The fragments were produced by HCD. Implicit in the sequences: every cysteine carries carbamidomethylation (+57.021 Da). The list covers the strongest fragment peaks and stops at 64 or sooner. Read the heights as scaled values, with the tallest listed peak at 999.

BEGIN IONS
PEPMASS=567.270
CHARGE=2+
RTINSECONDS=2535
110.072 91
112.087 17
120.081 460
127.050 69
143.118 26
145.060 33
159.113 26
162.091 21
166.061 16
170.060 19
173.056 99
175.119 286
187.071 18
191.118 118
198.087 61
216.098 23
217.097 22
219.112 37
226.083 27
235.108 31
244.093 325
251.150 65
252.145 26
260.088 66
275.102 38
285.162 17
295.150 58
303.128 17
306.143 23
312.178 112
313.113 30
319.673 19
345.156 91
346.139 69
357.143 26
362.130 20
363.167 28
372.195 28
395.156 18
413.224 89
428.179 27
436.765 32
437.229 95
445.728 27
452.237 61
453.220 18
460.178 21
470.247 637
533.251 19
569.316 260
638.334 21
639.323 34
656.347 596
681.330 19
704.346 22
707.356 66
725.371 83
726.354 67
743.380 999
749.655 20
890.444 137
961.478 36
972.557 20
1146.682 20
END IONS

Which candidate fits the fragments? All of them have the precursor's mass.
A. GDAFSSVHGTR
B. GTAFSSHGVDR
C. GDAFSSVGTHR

C; GDAFSSVGTHR. Counting the matched b and y ions gives 12 for A, 1 for B and 14 for C.

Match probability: 99%
Explained peaks: y1 at 175.119, y2 at 312.178, y3 at 413.224, y4 at 470.247, y5 at 569.316, y5^2 at 285.162, y6 at 656.347, y7 at 743.380, y7^2 at 372.195, y8 at 890.444, y8^2 at 445.728, y9 at 961.478, b2 at 173.056, b3 at 244.093, y2-NH3 at 295.150, y4-H2O at 452.237, y4-NH3 at 453.220, y6-H2O at 638.334, y6-NH3 at 639.323, y6-H2O^2 at 319.673, y7-H2O at 725.371, y7-NH3 at 726.354, b3-H2O at 226.083, b5-H2O at 460.178, a2 at 145.060, a3 at 216.098, internal DA at 187.071, internal AF-CO at 191.118, internal FS-H2O at 217.097, internal AF at 219.112, internal FS at 235.108, internal AFS at 306.143, imm H at 110.072, imm R-NH3 at 112.087, imm F at 120.081